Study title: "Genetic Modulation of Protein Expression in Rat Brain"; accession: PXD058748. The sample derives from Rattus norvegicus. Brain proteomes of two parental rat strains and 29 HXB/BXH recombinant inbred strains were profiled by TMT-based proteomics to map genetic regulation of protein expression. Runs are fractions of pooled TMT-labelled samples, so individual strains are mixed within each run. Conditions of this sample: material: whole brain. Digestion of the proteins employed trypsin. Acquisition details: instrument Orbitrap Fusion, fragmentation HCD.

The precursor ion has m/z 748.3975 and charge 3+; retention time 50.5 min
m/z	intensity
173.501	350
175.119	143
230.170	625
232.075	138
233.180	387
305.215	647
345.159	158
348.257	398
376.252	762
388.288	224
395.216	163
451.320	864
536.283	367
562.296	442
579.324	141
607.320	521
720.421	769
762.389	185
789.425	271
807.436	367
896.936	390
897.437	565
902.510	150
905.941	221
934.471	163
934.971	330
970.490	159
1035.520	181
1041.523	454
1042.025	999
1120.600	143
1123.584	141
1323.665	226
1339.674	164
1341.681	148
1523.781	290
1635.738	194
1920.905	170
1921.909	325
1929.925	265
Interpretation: [+304.2071]-AC[+57.0215]ALSIAESC[+57.0215]RPGDK[+304.2071], probability 99%
PTMs: a TMTpro tag on the N-terminus, carbamidomethylation on C2, carbamidomethylation on C10 and a TMTpro tag on K15
Precursor error: +0.5 ppm
Share of listed intensity explained: 60%
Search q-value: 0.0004
Taxon: Rattus norvegicus
Residues whose order the peaks leave open: L4-S5, A7-E8, S9-R11, P12-D14
Peak labels: internal-C[+57.0215]A (232.08), tag ion (305.22), internal-C[+57.0215]AL (345.16), a1 (348.26), b1 (376.25), y1 (451.32), b2 (536.28), y7++ (562.30), a3 (579.32), b3 (607.32), y4 (720.42), b11++ (762.39), b5-H2O (789.43), b5 (807.44), b14++ (896.94), b14++ isotope (897.44), b6-H2O (902.51), y14++ (934.47), y14++ isotope (934.97), b8 (1120.60), y7 (1123.58), y9 (1323.67)